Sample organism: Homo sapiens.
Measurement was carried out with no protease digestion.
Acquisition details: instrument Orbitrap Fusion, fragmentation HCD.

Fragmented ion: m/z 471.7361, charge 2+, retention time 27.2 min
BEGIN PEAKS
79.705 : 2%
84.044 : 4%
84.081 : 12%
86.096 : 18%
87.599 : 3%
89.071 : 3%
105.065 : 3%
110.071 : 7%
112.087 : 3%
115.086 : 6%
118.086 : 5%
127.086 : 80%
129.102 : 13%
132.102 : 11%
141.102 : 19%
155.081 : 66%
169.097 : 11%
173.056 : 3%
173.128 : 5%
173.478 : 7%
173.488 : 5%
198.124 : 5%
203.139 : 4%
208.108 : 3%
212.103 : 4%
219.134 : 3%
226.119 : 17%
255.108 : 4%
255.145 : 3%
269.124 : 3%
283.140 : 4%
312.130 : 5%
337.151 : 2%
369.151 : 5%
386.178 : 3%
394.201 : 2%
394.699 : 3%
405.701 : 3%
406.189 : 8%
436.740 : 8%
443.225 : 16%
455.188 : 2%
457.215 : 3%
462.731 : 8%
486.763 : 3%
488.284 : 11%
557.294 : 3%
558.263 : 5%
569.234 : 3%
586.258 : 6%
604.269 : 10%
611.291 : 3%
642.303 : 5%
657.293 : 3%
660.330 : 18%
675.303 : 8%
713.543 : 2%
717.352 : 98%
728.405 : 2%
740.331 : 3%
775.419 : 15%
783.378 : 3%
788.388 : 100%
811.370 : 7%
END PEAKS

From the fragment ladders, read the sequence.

The precursor sits at m/z 471.7361 with charge 2+, so the neutral mass is 941.458 Da.

y series, read from the C-terminus, starting from water plus a proton (19.018):
y1 132.102: +113.084 = L/I
y2 203.139: +71.037 = A
y4 488.284: +285.145 = a gap consistent with E + R, or V + W
y6 660.330: +172.046 = a gap consistent with D + G
y7 717.352: +57.022 = G
y8 788.388: +71.036 = A
Whole peptide (MH+) minus the last y ion: 154.08 = a gap consistent with G + P

b ions in order from the N-terminus, measured from a proton (1.007):
b2 155.081: +154.074 = a gap consistent with G + P
b3 226.119: +71.038 = A
b4 283.140: +57.021 = G
b6 455.188: +172.048 = a gap consistent with D + G
b7 611.291: +156.103 = R
b8 740.331: +129.040 = E
b9 811.370: +71.039 = A
From: last b ion; to: whole peptide (MH+ - H2O); difference: 113.08 = L/I

From these steps alone: <gap 154.074>AG<gap 172.048>REAL. Leu and Ile weigh the same, so both are written L.

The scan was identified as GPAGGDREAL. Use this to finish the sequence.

The gap of 154.074 is GP, calculated 154.074.
The gap of 172.048 is GD, calculated 172.048.
Whole peptide: calculated 941.457 Da, measured 941.458.

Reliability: 99%
Interpreted peaks: 132.102 y1; 203.139 y2; 488.284 y4; 660.330 y6; 717.352 y7; 788.388 y8; 394.699 y8²⁺; 443.225 y9²⁺; 155.081 b2; 226.119 b3; 283.140 b4; 455.188 b6; 611.291 b7; 740.331 b8; 811.370 b9; 406.189 b9²⁺; 208.108 b3-H2O; 127.086 a2; 198.124 a3; 255.145 a4; 783.378 a9; 462.731 precursor-H2O²⁺; 141.102 int. PA-CO; 169.097 int. PA; 173.056 int. GD; 386.178 int. GGDR; 84.044 imm(E-H2O); 86.096 imm(L/I); 112.087 imm(R-NH3)